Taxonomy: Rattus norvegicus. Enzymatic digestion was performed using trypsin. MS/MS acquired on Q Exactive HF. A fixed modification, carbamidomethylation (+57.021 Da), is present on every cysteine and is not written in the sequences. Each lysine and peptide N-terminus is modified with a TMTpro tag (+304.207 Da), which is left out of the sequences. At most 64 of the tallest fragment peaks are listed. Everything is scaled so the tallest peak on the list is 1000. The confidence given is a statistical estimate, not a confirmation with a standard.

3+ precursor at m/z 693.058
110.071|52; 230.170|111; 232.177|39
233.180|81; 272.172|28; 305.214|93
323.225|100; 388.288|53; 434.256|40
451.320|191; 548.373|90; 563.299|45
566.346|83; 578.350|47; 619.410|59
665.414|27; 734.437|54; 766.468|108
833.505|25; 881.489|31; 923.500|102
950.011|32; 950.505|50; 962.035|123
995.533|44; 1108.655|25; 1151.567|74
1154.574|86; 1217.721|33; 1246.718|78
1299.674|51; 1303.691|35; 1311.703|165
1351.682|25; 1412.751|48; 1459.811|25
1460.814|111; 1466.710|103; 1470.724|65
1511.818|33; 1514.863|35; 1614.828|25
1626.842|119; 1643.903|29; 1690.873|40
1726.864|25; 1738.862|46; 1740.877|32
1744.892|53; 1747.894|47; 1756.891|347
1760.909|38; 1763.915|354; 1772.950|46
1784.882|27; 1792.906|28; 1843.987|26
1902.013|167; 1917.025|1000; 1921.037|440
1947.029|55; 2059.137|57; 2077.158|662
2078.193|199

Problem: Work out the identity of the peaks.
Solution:
451.32	y1+
566.35	y2+
665.41	y3+
766.47	y4+
881.49	y5+
995.53	y6+
1514.86	y8+
1643.90	y9+
434.26	b1+
563.30	b2+
1311.70	b6+
1412.75	b7+
1511.82	b8+
1626.84	b9+
2077.16	precursor+
305.21	intact tag

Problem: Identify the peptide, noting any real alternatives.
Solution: EESKNDTVDK (almost certain)

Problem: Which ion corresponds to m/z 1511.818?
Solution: The peak at m/z 1511.818 is assigned to b8+, which represents the first 8 residues (EESKNDTV), charge 1+.